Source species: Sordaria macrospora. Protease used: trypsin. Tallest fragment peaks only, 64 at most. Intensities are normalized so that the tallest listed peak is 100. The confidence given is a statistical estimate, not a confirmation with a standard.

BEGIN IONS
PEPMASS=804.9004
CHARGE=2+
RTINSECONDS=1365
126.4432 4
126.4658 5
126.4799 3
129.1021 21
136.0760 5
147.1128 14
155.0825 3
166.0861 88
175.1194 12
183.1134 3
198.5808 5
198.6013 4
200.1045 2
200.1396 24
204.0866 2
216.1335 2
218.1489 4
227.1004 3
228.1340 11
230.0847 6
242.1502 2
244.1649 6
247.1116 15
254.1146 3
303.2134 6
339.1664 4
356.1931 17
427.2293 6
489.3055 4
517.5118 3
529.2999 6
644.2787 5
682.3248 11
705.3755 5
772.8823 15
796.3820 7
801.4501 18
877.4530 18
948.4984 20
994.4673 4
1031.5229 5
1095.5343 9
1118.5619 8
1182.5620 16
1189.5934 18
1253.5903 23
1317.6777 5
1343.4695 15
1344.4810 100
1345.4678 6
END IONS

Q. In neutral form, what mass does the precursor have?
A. The expression (m/z − 1.00728) × 2 evaluates to 1607.786 Da.

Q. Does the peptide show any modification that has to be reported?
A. Yes, the following: oxidation on M6.

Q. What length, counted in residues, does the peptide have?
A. It contains 16 residues.

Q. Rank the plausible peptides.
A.
#1 NLQASM(+15.99)AATTDATVAK, probability 0.99

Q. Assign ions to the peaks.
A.
y1-H2O	129.1021
y1	147.1128
a2	200.1396
y2	218.1489
b2	228.1340
b3-NH3	339.1664
b3	356.1931
b4	427.2293
y5	489.3055
y14-H2O++	682.3248
y7	705.3755
prec-NH3++	796.3820
y9	877.4530
y10	948.4984
y11	1095.5343
y12-CH4SO	1118.5619
y12	1182.5620
y13	1253.5903